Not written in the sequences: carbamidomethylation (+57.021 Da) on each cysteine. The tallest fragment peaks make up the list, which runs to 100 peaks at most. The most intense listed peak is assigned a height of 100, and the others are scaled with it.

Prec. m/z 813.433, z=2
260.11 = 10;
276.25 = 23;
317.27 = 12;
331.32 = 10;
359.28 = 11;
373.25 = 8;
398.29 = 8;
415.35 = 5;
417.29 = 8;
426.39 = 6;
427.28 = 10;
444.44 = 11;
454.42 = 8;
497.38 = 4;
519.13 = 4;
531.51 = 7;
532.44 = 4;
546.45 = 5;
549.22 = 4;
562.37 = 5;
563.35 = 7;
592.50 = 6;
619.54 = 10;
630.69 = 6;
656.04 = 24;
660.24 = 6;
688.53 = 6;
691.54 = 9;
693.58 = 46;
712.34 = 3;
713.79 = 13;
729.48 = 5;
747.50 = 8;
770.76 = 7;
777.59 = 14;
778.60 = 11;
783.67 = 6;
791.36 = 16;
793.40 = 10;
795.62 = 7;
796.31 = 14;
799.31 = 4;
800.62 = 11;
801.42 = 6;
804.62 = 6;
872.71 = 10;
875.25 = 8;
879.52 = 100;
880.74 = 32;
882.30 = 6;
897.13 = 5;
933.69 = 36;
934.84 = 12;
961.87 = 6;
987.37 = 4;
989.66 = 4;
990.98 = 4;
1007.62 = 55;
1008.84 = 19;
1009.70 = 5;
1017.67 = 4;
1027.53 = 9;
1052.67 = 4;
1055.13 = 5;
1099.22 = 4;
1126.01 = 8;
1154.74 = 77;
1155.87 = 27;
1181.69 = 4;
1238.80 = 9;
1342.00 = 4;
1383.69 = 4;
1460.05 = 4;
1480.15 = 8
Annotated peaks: 260.11 y2+ +LK | 317.27 y3+ +G | 592.50 y5+ +FQ | 693.58 y6+ +T | 879.52 y8+ +AD | 1007.62 y9+ +K | 1154.74 y10+ +F | 656.04 y12++ +GV | 713.79 y13++ +D | 373.25 b4+ | 619.54 b6+ +VF | 747.50 b7+ +K | 933.69 b9+ +AD | 1181.69 b11+ +TF | 427.28 y4-H2O+ | 791.36 y7-NH3+ | 989.66 y9-H2O+ | 454.42 b5-H2O+ | 729.48 b7-H2O+ | 800.62 b8-H2O+ | 1017.67 b10-NH3+ | 444.44 a5+ | 804.62 parent-H2O++ | 934.84 b9+ M+1 | 1155.87 y10+ M+1
Candidate: LSDGVFKADTFQGLK (0.99)
Mods: none
Molecular formula: C74H116N18O23
Matched intensity: 58%
Bonds covered: 11 of 14
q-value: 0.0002
Protein: Prolargin (Prelp, Q9JK53)
Position in protein: 203-217
Species: Mus musculus
Residues the ladder does not order: L1-S2, A8-D9, L14-K15

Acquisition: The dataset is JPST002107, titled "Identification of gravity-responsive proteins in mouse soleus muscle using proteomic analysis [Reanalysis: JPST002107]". Taxon: Mus musculus. Protease used: trypsin. Which instrument and fragmentation? LTQ Orbitrap Elite and CID. Expect fragment mass errors of up to 0.5 m/z.